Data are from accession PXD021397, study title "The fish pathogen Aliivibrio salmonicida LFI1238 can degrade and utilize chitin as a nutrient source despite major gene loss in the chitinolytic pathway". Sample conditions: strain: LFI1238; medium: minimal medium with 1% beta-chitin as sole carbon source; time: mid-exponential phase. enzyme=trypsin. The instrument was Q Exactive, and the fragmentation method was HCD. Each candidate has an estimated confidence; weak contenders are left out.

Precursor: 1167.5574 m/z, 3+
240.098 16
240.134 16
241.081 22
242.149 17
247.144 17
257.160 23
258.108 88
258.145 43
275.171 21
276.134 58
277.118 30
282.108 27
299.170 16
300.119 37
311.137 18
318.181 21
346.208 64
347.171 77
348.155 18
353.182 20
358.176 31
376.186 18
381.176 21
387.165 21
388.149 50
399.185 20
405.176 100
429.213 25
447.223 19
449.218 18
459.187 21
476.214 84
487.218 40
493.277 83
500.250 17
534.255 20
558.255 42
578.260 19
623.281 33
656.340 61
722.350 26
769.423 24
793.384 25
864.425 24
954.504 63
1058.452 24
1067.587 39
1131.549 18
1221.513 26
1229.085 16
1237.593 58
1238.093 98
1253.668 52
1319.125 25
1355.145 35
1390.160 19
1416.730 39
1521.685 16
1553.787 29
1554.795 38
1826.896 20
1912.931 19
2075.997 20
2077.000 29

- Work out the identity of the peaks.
  y2	275.171
y3	346.208
y4	493.277
y4(2+)	247.144
y5	656.340
y6	769.423
y8	954.504
y9	1067.587
y10	1253.668
y11	1416.730
y12	1553.787
y16	1912.931
y17	2075.997
y19(2+)	1131.549
y21(2+)	1237.593
y22(2+)	1319.125
y24(2+)	1390.160
b3	347.171
b4	476.214
b5	623.281
b6	722.350
b7	793.384
b8	864.425
y2-H2O	257.160
y2-NH3	258.145
y21-NH3(2+)	1229.085
b4-NH3	459.187
QE-H2O internal	240.098
QL internal	242.149
QE internal	258.108
FQ internal	276.134
EF internal	277.118
PDS-H2O internal	282.108
LGQ internal	299.170
PDS internal	300.119
YF internal	311.137
FVA internal	318.181
EFV-H2O internal	358.176
EFV internal	376.186
FQE-H2O internal	387.165
PDSV internal	399.185
FQE internal	405.176
EFVA internal	447.223
y21(2+)+i	1238.093
y12+i	1554.795
y17+i	2077.000

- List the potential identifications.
  AFQEFVAAYPDSVYSSNAHYWLGQLYFAQK
Probability correct: 99%

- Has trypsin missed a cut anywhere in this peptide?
  No, none.

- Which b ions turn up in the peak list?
  b3, b4, b5, b6, b7 and b8.

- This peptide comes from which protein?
  Cell division coordinator CpoB (cpoB, B6EGK5), residues 158 to 187.

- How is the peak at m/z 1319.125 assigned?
  Ion: y22(2+). m/z: 1319.125. Corresponds to the last 22 residues (YPDSVYSSNAHYWLGQLYFAQK), charge 2+.